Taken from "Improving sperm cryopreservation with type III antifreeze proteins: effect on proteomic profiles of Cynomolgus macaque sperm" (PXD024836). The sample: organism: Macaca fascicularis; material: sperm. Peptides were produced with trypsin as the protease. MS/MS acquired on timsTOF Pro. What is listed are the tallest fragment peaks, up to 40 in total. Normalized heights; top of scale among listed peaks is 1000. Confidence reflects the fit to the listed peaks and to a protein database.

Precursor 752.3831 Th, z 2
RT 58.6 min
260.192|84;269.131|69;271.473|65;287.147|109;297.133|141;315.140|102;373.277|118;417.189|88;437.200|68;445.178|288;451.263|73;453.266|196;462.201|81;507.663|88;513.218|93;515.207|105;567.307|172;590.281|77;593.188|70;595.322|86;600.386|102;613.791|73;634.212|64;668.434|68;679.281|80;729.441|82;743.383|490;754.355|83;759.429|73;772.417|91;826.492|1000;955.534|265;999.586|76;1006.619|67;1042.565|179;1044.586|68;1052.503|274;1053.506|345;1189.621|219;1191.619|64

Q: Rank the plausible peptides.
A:
1) QWFSEPENILIK	firm, 99%

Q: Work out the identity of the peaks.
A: 260.192 y2+ | 287.147 a2+ | 297.133 b2-H2O+ | 315.140 b2+ | 373.277 y3+ | 445.178 b3-NH3+ | 567.307 int. PENIL | 595.322 y10++ | 729.441 y6+ | 743.383 p-H2O++ | 826.492 y7+ | 955.534 y8+ | 1042.565 y9+ | 1189.621 y10+

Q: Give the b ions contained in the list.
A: b2.